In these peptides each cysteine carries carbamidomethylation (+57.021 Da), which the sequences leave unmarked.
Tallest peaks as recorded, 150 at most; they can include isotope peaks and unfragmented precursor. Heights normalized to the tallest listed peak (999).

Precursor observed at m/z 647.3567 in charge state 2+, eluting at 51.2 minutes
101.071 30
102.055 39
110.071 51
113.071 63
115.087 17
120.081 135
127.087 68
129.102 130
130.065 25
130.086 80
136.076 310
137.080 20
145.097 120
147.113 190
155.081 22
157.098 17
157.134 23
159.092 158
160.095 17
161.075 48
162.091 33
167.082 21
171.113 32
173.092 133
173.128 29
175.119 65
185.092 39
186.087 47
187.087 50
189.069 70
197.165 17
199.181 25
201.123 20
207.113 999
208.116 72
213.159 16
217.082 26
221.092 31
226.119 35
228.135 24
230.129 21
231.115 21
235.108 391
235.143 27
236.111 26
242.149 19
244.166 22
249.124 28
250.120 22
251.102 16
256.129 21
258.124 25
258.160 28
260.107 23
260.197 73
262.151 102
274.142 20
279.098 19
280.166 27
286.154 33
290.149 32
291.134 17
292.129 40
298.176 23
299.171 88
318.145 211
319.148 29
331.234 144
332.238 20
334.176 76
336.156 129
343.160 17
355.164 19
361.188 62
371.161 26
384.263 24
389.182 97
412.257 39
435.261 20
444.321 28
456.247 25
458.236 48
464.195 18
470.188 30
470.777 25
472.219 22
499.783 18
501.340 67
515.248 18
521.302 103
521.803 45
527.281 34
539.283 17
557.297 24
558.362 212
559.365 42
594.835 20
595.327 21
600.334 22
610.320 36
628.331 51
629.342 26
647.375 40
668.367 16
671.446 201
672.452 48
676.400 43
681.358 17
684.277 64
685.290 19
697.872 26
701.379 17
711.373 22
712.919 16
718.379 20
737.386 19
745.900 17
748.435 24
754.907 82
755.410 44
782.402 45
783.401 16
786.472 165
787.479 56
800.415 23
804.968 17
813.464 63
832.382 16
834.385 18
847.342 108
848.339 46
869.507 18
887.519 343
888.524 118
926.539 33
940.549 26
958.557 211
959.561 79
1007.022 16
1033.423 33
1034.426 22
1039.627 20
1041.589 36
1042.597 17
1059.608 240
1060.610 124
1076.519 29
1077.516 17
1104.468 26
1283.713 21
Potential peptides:
1. SFTATDLGGIAIK: 99%
Chemical formula: C58H96N14O19
Precursor mass error: +1.0 ppm
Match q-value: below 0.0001
Protein match: Probable acetyl-CoA acetyltransferase (atoB, Q0RDD4)
Protein positions: 23-35
Species: Frankia alni
Order taken from the database: S1-F2
Fragment matches: y1 (147.113), y2 (260.197), y3 (331.234), y4 (444.321), y5 (501.340), y6 (558.362), y7 (671.446), y8 (786.472), y9 (887.519), y10 (958.557), y11 (1059.608), b2 (235.108), b3 (336.156), y1-H2O (129.102), y1-NH3 (130.086), y9-H2O (869.507), y9-H2O^2 (435.261), y10-H2O (940.549), y10-H2O^2 (470.777), y11-H2O (1041.589), y11-H2O^2 (521.302), y12-H2O^2 (594.835), y12-NH3^2 (595.327), b3-H2O (318.145), b4-H2O (389.182), b9-H2O (832.382), a2 (207.113), TA-CO internal (145.097), TA-H2O internal (155.081), LG internal (171.113), TA internal (173.092), TD internal (217.082), LGG internal (228.135), GIA internal (242.149), FT internal (249.124), TAT-H2O internal (256.129), TAT internal (274.142), GGIA internal (299.171), DLGG internal (343.160), Imm-F (120.081), a2 M+1 (208.116), b2 M+1 (236.111), b3-H2O M+1 (319.148), y3 M+1 (332.238), y11-H2O^2 M+1 (521.803), y6 M+1 (559.365), y7 M+1 (672.452), y8 M+1 (787.479), y9 M+1 (888.524), y10 M+1 (959.561), y11-H2O M+1 (1042.597), y11 M+1 (1060.610)

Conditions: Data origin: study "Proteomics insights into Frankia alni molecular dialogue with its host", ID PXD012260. Biological source: Frankia alni ACN14a. Recorded for this sample: strain: ACN14a. Cleaved with trypsin. Instrument: Q Exactive.